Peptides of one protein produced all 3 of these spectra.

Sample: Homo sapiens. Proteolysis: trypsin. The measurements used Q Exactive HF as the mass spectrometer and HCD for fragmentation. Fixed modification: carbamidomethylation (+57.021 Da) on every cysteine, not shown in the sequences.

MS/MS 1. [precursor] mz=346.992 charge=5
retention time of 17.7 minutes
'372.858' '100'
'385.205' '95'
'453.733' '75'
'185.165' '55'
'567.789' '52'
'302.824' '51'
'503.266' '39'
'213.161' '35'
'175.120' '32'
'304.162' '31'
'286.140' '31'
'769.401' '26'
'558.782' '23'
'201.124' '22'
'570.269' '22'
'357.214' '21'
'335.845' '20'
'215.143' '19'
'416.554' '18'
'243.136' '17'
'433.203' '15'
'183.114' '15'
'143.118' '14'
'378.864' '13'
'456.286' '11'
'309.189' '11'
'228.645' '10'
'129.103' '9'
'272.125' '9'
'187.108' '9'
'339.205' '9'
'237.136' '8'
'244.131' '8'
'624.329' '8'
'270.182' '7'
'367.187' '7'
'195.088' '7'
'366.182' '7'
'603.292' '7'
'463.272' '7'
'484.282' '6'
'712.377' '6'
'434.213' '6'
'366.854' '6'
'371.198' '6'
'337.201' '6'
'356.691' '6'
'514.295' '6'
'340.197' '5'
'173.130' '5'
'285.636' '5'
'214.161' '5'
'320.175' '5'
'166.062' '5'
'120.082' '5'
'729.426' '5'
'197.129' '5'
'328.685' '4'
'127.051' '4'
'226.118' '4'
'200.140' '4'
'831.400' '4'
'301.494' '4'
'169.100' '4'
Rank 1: VLGDVIEVHGK[Methyl]HEER
Chance of being right: 90%
Fragment matches:
'372.858' '100' [unassigned]
'385.205' '95' [b4]
'453.733' '75' [y7^2]
'185.165' '55' [a2]
'567.789' '52' [y9^2]
'302.824' '51' [y7^3]
'503.266' '39' [y8^2]
'213.161' '35' [b2]
'175.120' '32' [y1]
'304.162' '31' [y2]
'286.140' '31' [LGD internal]
'769.401' '26' [y6]
'558.782' '23' [y9-18^2]
'201.124' '22' [unassigned]
'570.269' '22' [y4]
'357.214' '21' [a4]
'335.845' '20' [y8^3]
'215.143' '19' [unassigned]
'416.554' '18' [y10^3]
'243.136' '17' [IE internal]
'433.203' '15' [y3]
'183.114' '15' [unassigned]
'143.118' '14' [unassigned]
'378.864' '13' [y9^3]
'456.286' '11' [a5]
'309.189' '11' [unassigned]
'228.645' '10' [unassigned]
'129.103' '9' [unassigned]
'272.125' '9' [GDV internal]
'187.108' '9' [unassigned]
'339.205' '9' [unassigned]
'237.136' '8' [VH internal]
'244.131' '8' [unassigned]
'624.329' '8' [y10^2]
'270.182' '7' [b3]
'367.187' '7' [unassigned]
'195.088' '7' [HG internal]
'366.182' '7' [unassigned]
'603.292' '7' [unassigned]
'463.272' '7' [unassigned]
'484.282' '6' [b5]
'712.377' '6' [y5]
'434.213' '6' [unassigned]
'366.854' '6' [unassigned]
'371.198' '6' [unassigned]
'337.201' '6' [HGK[Methyl] internal]
'356.691' '6' [y5^2]
'514.295' '6' [unassigned]
'340.197' '5' [unassigned]
'173.130' '5' [unassigned]
'285.636' '5' [y4^2]
'214.161' '5' [unassigned]
'320.175' '5' [unassigned]
'166.062' '5' [unassigned]
'120.082' '5' [unassigned]
'729.426' '5' [unassigned]
'197.129' '5' [unassigned]
'328.685' '4' [unassigned]
'127.051' '4' [unassigned]
'226.118' '4' [unassigned]
'200.140' '4' [GK[Methyl] internal]
'831.400' '4' [unassigned]
'301.494' '4' [unassigned]
'169.100' '4' [unassigned]

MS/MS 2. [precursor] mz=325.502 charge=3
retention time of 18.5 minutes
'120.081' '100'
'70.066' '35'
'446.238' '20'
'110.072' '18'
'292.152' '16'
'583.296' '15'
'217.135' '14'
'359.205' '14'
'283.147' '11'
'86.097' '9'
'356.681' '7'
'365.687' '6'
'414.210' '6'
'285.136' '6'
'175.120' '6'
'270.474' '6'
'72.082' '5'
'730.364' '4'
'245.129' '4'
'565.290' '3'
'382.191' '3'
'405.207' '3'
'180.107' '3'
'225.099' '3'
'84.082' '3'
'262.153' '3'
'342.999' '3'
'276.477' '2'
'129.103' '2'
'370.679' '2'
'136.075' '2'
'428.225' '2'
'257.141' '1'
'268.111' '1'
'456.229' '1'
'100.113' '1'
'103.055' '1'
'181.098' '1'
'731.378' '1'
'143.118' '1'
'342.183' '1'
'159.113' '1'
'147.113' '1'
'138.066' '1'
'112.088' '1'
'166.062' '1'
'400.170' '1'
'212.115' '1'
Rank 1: FPFHSPSR
Chance of being right: 99%
Fragment matches:
'120.081' '100' [imm. F]
'70.066' '35' [imm. P]
'446.238' '20' [y4]
'110.072' '18' [imm. H]
'292.152' '16' [y5^2]
'583.296' '15' [y5]
'217.135' '14' [a2]
'359.205' '14' [y3]
'283.147' '11' [y5-18^2]
'86.097' '9' [unassigned]
'356.681' '7' [y6-18^2]
'365.687' '6' [y6^2]
'414.210' '6' [y7^2]
'285.136' '6' [FH internal]
'175.120' '6' [y1]
'270.474' '6' [unassigned]
'72.082' '5' [unassigned]
'730.364' '4' [y6]
'245.129' '4' [b2]
'565.290' '3' [y5-18]
'382.191' '3' [PFH internal]
'405.207' '3' [y7-18^2]
'180.107' '3' [y3^2]
'225.099' '3' [HS internal]
'84.082' '3' [unassigned]
'262.153' '3' [y2]
'342.999' '3' [unassigned]
'276.477' '2' [y7^3]
'129.103' '2' [unassigned]
'370.679' '2' [unassigned]
'136.075' '2' [unassigned]
'428.225' '2' [y4-18]
'257.141' '1' [FH-28 internal]
'268.111' '1' [unassigned]
'456.229' '1' [unassigned]
'100.113' '1' [unassigned]
'103.055' '1' [unassigned]
'181.098' '1' [unassigned]
'731.378' '1' [unassigned]
'143.118' '1' [unassigned]
'342.183' '1' [y3-17]
'159.113' '1' [unassigned]
'147.113' '1' [unassigned]
'138.066' '1' [unassigned]
'112.088' '1' [imm. R-17]
'166.062' '1' [unassigned]
'400.170' '1' [unassigned]
'212.115' '1' [unassigned]

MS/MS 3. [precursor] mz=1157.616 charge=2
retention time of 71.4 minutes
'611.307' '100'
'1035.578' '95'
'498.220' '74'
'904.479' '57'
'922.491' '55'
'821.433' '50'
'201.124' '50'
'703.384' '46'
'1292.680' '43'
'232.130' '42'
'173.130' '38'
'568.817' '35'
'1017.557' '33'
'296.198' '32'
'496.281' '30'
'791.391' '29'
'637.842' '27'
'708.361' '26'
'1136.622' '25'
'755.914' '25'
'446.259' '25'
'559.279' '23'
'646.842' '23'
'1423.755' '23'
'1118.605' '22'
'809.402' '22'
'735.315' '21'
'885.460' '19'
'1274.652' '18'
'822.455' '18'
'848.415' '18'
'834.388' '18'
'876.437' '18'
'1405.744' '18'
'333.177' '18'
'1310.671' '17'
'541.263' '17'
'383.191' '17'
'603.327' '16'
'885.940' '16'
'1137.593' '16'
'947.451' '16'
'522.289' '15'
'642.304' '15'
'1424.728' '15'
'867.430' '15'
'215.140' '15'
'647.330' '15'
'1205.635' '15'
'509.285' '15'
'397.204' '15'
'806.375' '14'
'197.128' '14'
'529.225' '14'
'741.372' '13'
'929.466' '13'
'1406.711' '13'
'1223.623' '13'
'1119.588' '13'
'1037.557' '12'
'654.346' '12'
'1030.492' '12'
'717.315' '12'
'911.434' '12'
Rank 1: IPADVDPLTITSSLSSDGVLTVN
Chance of being right: 99%
Fragment matches:
'611.307' '100' [b6]
'1035.578' '95' [b10]
'498.220' '74' [PADVD internal]
'904.479' '57' [b9-18]
'922.491' '55' [b9]
'821.433' '50' [b8]
'201.124' '50' [SL internal]
'703.384' '46' [unassigned]
'1292.680' '43' [b13-18]
'232.130' '42' [y2]
'173.130' '38' [SL-28 internal]
'568.817' '35' [unassigned]
'1017.557' '33' [b10-18]
'296.198' '32' [unassigned]
'496.281' '30' [b5]
'791.391' '29' [unassigned]
'637.842' '27' [unassigned]
'708.361' '26' [b7]
'1136.622' '25' [b11]
'755.914' '25' [unassigned]
'446.259' '25' [y4]
'559.279' '23' [unassigned]
'646.842' '23' [unassigned]
'1423.755' '23' [b14]
'1118.605' '22' [b11-18]
'809.402' '22' [unassigned]
'735.315' '21' [unassigned]
'885.460' '19' [unassigned]
'1274.652' '18' [unassigned]
'822.455' '18' [unassigned]
'848.415' '18' [unassigned]
'834.388' '18' [unassigned]
'876.437' '18' [unassigned]
'1405.744' '18' [b14-18]
'333.177' '18' [y3]
'1310.671' '17' [b13]
'541.263' '17' [unassigned]
'383.191' '17' [PADV internal]
'603.327' '16' [unassigned]
'885.940' '16' [unassigned]
'1137.593' '16' [unassigned]
'947.451' '16' [unassigned]
'522.289' '15' [unassigned]
'642.304' '15' [unassigned]
'1424.728' '15' [unassigned]
'867.430' '15' [unassigned]
'215.140' '15' [LT internal]
'647.330' '15' [unassigned]
'1205.635' '15' [b12-18]
'509.285' '15' [unassigned]
'397.204' '15' [b4]
'806.375' '14' [unassigned]
'197.128' '14' [LT-18 internal]
'529.225' '14' [unassigned]
'741.372' '13' [unassigned]
'929.466' '13' [unassigned]
'1406.711' '13' [unassigned]
'1223.623' '13' [unassigned]
'1119.588' '13' [unassigned]
'1037.557' '12' [unassigned]
'654.346' '12' [unassigned]
'1030.492' '12' [unassigned]
'717.315' '12' [unassigned]
'911.434' '12' [unassigned]

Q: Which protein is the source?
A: Alpha-crystallin B chain (CRYAB, P02511).

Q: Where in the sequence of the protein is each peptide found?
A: FPFHSPSR (15-22), VLGDVIEVHGKHEER (93-107), IPADVDPLTITSSLSSDGVLTVN (124-146).

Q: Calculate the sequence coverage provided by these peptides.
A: The covered part amounts to 46 of 175 residues (26%).